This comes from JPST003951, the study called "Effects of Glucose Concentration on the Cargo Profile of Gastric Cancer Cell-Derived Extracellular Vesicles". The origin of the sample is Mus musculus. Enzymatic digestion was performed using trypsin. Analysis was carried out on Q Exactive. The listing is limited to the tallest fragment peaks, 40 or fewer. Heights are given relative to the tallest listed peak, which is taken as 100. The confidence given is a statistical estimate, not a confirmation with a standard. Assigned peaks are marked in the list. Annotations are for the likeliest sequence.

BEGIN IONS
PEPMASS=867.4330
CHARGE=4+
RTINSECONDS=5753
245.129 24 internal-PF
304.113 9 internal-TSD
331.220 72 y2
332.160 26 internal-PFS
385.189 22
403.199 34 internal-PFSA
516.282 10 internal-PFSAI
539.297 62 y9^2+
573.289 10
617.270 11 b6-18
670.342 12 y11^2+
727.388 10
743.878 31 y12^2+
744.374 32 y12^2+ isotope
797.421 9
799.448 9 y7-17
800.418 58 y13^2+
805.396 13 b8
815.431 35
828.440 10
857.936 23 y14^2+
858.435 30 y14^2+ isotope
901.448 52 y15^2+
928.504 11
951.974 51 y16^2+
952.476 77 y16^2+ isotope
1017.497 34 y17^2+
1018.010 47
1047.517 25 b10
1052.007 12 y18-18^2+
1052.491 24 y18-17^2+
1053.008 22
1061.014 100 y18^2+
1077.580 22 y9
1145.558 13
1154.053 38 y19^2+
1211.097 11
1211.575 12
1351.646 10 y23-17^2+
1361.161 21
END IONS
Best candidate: MTPFSAIGLELWSMTSDIFFDNFIISGDRR (90%)
Modified residues: none | Formula: C158H236N38O46S2 | Calculated mass: 3465.6737 Da | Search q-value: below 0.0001 | From protein: Calnexin (Canx, P35564) | Measured neutral mass: 3465.703 Da | Residues whose order the peaks leave open: M1-G8, L9-E10, F20-D21, N22-D28